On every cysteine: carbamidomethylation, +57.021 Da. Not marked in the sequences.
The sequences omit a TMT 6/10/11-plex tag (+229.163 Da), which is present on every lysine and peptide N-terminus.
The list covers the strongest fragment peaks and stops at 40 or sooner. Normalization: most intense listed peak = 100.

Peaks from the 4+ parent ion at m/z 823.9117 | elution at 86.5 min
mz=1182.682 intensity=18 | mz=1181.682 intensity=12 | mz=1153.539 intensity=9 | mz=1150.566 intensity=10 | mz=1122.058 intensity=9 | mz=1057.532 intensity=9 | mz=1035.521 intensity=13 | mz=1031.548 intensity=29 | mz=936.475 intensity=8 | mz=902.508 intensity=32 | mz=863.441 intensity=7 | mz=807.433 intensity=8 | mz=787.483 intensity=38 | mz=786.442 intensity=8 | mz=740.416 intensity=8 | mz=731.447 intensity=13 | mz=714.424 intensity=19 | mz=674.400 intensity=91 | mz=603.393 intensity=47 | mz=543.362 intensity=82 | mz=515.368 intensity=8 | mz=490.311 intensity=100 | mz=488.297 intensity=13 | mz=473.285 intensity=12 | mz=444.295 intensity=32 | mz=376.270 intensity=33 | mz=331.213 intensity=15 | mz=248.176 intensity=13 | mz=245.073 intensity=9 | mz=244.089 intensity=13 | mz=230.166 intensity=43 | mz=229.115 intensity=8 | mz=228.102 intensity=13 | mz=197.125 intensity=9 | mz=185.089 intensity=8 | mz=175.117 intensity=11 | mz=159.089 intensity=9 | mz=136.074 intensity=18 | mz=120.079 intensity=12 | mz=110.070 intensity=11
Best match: TLVMLDEQGEQLERIEEGM[Oxidation]DQINK
Chance of being right: 99%
Monoisotopic mass: 3291.6732 Da
Precursor error: -16.9 ppm
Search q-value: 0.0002
Organism: Mus musculus
Neutral mass: 3291.618 Da
Order not fixed by the main ion series: Q8-R14, I15-E16, M19-D20
Assigned peaks:
229.12,int(LD)
230.17,whole tag
244.09,int(DQ)
245.07,int(DE)
331.21,b1
376.27,y1
444.30,b2
473.29,y2-NH3
490.31,y2
515.37,a3
543.36,b3
603.39,y3
674.40,b4
714.42,y4-NH3
731.45,y4
787.48,b5
902.51,b6
936.48,b14 2+
1031.55,b7
1057.53,b16 2+
1122.06,b17 2+
1150.57,b18 2+

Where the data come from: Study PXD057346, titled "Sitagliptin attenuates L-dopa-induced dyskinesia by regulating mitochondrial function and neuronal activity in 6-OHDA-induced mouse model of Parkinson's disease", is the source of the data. Sample species: Mus musculus. The study tests whether sitagliptin, an antidiabetic drug, reduces L-dopa-induced dyskinesia in a mouse model of Parkinson's disease made by unilateral 6-OHDA lesion. Lesioned mice received L-dopa with vehicle or with sitagliptin for 11 days, and striatal proteomes were compared by TMT 11-plex labelling with high-pH fractionation. Conditions of this sample: run type: fraction series; material: striatum; mixed conditions: vehicle + L-dopa and sitagliptin + L-dopa; fraction: fraction 11. The protease here was trypsin. The spectra come from Orbitrap Exploris 240, and fragmentation was by HCD.